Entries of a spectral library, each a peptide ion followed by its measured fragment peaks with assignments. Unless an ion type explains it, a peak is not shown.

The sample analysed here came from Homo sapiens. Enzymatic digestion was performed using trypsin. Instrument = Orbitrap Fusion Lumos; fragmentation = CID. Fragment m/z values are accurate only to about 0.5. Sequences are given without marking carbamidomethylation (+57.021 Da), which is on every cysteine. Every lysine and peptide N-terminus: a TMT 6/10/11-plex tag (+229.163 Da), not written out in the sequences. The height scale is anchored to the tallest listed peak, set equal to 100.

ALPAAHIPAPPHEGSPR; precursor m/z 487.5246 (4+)
341.71=5.1% "y6++"
390.28=3.3% "y7++"
395.79=100.0% "b6++"
416.30=6.9% "y4"
438.81=96.3% "y8++"
452.39=70.7% "b7++"
468.33=11.0% "b12+++"
474.40=3.7% "y9++"
511.40=5.3% "b3"
522.92=80.4% "y10++"
536.43=18.1% "b9++"
545.22=10.4% "y5"
546.17=1.9% "y5 M+1"
579.45=14.1% "y11++"
582.37=2.5% "b4"
653.42=20.3% "b5"
654.41=3.0% "b5 M+1"
682.32=3.3% "y6"
779.40=4.4% "y7"
876.43=4.7% "y8"
877.40=1.1% "y8 M+1"
Posterior probability: 0.99

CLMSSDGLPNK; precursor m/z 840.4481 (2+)
362.18=2.5% "a1"
376.31=5.5% "y1"
390.22=5.9% "b1"
475.33=2.3% "a2"
490.34=1.4% "y2"
503.27=6.8% "b2"
587.42=46.0% "y3"
588.41=1.4% "y3 M+1"
634.33=10.2% "b3"
700.44=1.6% "y4"
721.41=6.2% "b4"
757.51=41.6% "y5"
790.37=1.5% "b5-H2O"
808.39=100.0% "b5"
809.45=4.0% "b5 M+1"
831.56=10.2% "parent-H2O++"
872.48=3.3% "y6"
923.42=44.5% "b6"
924.36=1.5% "b6 M+1"
959.53=5.1% "y7"
980.46=9.4% "b7"
1046.55=11.0% "y8"
1047.60=1.4% "y8 M+1"
1065.53=7.5% "a8"
1093.51=31.7% "b8"
1177.59=9.0% "y9"
1290.70=5.1% "y10"
1304.65=2.8% "b10"
1305.62=1.3% "b10 M+1"
Posterior probability: 0.99

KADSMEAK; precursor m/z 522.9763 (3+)
289.03=8.5% "y3++"
376.29=8.6% "y1"
387.32=100.0% "b3++"
430.93=6.7% "b4++"
447.32=12.1% "y2"
496.41=7.2% "b5++"
517.01=24.9% "parent-H2O+++"
560.79=18.8% "b6++"
576.34=7.8% "y3"
596.31=8.7% "b7++"
794.48=40.1% "y5"
Posterior probability: 0.99